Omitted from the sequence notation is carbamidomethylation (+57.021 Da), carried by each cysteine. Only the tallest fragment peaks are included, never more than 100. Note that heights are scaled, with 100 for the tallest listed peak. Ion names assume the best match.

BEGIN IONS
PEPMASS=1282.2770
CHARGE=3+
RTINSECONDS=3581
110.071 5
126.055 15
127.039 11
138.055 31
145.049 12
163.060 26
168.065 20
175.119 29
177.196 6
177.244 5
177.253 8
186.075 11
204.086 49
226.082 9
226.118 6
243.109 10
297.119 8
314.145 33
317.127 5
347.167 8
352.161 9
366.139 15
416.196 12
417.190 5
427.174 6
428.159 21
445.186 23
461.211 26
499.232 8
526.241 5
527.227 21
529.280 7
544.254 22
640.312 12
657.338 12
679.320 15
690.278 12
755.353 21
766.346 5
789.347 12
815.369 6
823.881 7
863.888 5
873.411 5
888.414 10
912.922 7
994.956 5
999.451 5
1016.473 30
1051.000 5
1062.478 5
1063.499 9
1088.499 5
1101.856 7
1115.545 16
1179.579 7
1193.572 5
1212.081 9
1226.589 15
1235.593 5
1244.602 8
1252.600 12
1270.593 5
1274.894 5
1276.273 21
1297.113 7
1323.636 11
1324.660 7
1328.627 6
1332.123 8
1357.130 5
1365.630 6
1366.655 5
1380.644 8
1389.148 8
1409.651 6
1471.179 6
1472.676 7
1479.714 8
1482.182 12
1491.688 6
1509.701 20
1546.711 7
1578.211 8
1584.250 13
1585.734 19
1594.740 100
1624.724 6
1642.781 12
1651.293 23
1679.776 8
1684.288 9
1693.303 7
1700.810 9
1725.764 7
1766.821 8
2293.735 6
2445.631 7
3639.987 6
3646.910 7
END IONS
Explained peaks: none made
Proposed peptide: not identified

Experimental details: Digested with trypsin. The instrument in this experiment was Orbitrap Exploris 480; ions were fragmented by HCD.